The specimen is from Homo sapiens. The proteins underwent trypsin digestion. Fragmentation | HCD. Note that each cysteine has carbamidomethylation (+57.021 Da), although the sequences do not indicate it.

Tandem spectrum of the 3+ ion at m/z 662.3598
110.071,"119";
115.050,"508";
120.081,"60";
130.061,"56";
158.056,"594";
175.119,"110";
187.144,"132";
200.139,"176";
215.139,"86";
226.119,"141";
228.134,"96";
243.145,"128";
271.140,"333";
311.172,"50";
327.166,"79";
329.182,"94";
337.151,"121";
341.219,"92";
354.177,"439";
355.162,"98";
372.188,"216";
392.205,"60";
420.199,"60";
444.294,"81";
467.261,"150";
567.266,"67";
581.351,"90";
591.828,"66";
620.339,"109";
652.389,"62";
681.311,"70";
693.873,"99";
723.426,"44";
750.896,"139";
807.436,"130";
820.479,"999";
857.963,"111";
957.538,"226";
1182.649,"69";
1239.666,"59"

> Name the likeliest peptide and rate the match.
(carb)-NITLNFGPQHPAAHGVLR 0.99

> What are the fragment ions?
110.071: imm(H) | 120.081: imm(F) | 130.061: a1 | 158.056: b1 | 175.119: y1 | 187.144: int IT-CO | 200.139: int LN-CO | 215.139: int IT | 226.119: int PQ | 228.134: int LN | 243.145: a2 | 271.140: b2 | 311.172: int TLN-H2O | 329.182: int TLN | 354.177: b3-H2O | 355.162: b3-NH3 | 372.188: b3 | 420.199: int GPQH | 444.294: y4 | 467.261: b4-H2O | 581.351: y5 | 591.828: y11 2+ | 620.339: y12 2+ | 652.389: y6 | 693.873: y13 2+ | 723.426: y7 | 750.896: y14 2+ | 807.436: y15 2+ | 820.479: y8 | 857.963: y16 2+ | 957.538: y9 | 1182.649: y11 | 1239.666: y12

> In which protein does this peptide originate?
NADH dehydrogenase [ubiquinone] iron-sulfur protein 2, mitochondrial (NDUFS2, O75306), residues 79 to 96.

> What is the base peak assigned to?
The identity of the m/z 820.479 peak is y8: the last 8 residues (PAAHGVLR), charge 1+.

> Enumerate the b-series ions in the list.
b1, b2 and b3.

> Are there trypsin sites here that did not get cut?
None were missed.